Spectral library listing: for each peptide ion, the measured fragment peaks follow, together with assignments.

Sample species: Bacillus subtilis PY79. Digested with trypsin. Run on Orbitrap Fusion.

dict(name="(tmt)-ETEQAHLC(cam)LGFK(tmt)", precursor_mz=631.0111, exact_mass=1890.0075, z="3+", x=[101.071, 110.072, 120.081, 136.076, 176.160, 181.109, 188.160, 209.104, 223.156, 230.171, 246.128, 248.140, 248.182, 251.151, 259.268, 274.123, 302.162, 331.145, 331.219, 359.214, 376.277, 423.239, 433.299, 460.263, 463.736, 489.362, 523.346, 561.311, 571.295, 580.368, 589.306, 589.390, 606.333, 659.367, 689.370, 693.452, 717.365, 726.449, 760.407, 771.380, 772.450, 788.402, 836.461, 853.484, 880.433, 897.466, 925.462, 966.568, 1000.696, 1001.607, 1010.553, 1038.548, 1103.671, 1107.562, 1157.706, 1164.672, 1170.582, 1198.579, 1249.763, 1277.756, 1440.819, 1568.882, 1733.905, 2031.051], rel_int=[34, 560, 30, 42, 39, 34, 29, 17, 33, 315, 35, 28, 67, 34, 999, 28, 19, 17, 27, 80, 300, 17, 24, 54, 17, 61, 90, 34, 17, 346, 233, 44, 74, 19, 104, 191, 573, 31, 138, 20, 22, 832, 26, 284, 30, 300, 349, 141, 57, 60, 33, 79, 96, 73, 21, 44, 46, 57, 24, 40, 19, 21, 48, 44], assignment=["immonium Q", "immonium H", "immonium F", "", "", "internal AH-CO", "", "internal AH", "internal HL-CO", "cleaved tag", "internal LC(cam)-CO", "", "", "internal HL", "", "internal LC(cam)", "", "internal C(cam)LG", "a1", "b1", "y1", "", "", "b2", "", "", "y2", "a3", "b3-H2O", "y3", "b3", "", "", "", "a4", "y4", "b4", "", "a5", "b5-NH3", "", "b5", "y5-NH3", "y5", "", "a6", "b6", "y6", "", "", "a7", "b7", "", "", "", "", "a8", "b8", "", "", "", "", "", ""])
Est. probability: 99%

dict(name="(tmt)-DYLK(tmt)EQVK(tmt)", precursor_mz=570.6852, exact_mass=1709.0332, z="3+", x=[110.071, 136.076, 158.137, 175.120, 176.160, 188.160, 230.171, 248.182, 259.267, 273.214, 276.168, 317.260, 345.199, 376.277, 475.346, 480.267, 508.263, 603.405, 618.859, 621.347, 638.374, 683.933, 732.447, 741.446, 776.464, 820.478, 821.479, 932.578, 949.521, 950.521, 950.613, 978.606, 1003.658, 1031.657, 1045.666, 1074.695, 1077.579, 1078.581, 1079.657, 1089.706, 1102.691, 1107.649, 1149.648, 1177.646, 1195.664, 1202.792, 1207.725, 1208.729, 1211.753, 1235.707, 1239.749, 1323.756, 1334.775, 1352.787, 1365.856, 1376.775, 1377.769, 1393.791, 1394.793, 1396.788, 1480.882, 1534.896, 1552.921, 1710.046], rel_int=[43, 13, 15, 14, 31, 24, 157, 69, 999, 13, 15, 20, 82, 84, 37, 16, 39, 39, 15, 42, 19, 17, 51, 25, 76, 18, 32, 28, 15, 35, 14, 20, 18, 21, 22, 27, 19, 41, 16, 28, 45, 45, 15, 35, 14, 22, 49, 59, 32, 73, 28, 30, 24, 29, 80, 13, 37, 38, 141, 105, 41, 65, 736, 347], assignment=["", "immonium Y", "", "", "", "", "cleaved tag", "", "", "", "", "", "b1", "y1", "y2", "a2", "b2", "y3", "", "b3", "", "", "y4", "", "", "", "", "", "", "", "a4", "b4", "", "", "", "", "", "", "a5", "y5", "", "b5", "", "", "", "y6", "", "", "", "b6", "", "", "b7", "", "y7", "", "", "", "", "", "", "", "", "p"])
Est. probability: 99%

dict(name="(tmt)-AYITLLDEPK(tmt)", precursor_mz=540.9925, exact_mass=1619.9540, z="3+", x=[102.055, 110.072, 120.081, 136.076, 175.119, 176.160, 181.098, 183.150, 185.056, 187.145, 199.181, 201.124, 215.140, 217.083, 229.119, 230.171, 245.077, 248.182, 259.268, 273.213, 301.208, 329.240, 343.255, 376.277, 433.299, 436.277, 442.324, 464.272, 473.330, 489.361, 513.245, 513.360, 539.341, 549.362, 570.383, 576.393, 577.357, 584.363, 585.378, 586.386, 602.373, 631.395, 634.378, 650.409, 660.394, 677.411, 678.404, 698.462, 699.390, 699.470, 717.400, 734.405, 745.483, 747.463, 763.494, 772.443, 773.478, 791.489, 830.484, 863.537, 904.572, 1019.599, 1386.757, 1533.829], rel_int=[46, 106, 87, 144, 21, 34, 19, 34, 20, 29, 22, 32, 25, 22, 43, 304, 48, 98, 591, 27, 97, 27, 28, 431, 18, 48, 34, 334, 999, 23, 49, 23, 24, 63, 18, 19, 318, 95, 39, 74, 88, 28, 84, 44, 556, 18, 635, 37, 22, 98, 179, 22, 20, 26, 54, 25, 150, 286, 40, 49, 30, 102, 48, 22], assignment=["immonium E", "", "", "immonium Y", "", "", "", "", "", "internal IT-CO", "", "internal LD-CO", "internal IT", "internal DE-CO", "internal LD", "cleaved tag", "internal DE", "", "", "a1", "b1", "", "", "y1", "", "a2", "", "b2", "y2", "", "", "", "", "a3", "", "", "b3", "y3-H2O", "", "", "y3", "", "", "a4", "b4-H2O", "", "b4", "", "y4-H2O", "", "y4", "", "", "", "a5", "", "b5-H2O", "b5", "y5", "", "b6", "b7", "", ""])
Est. probability: 99%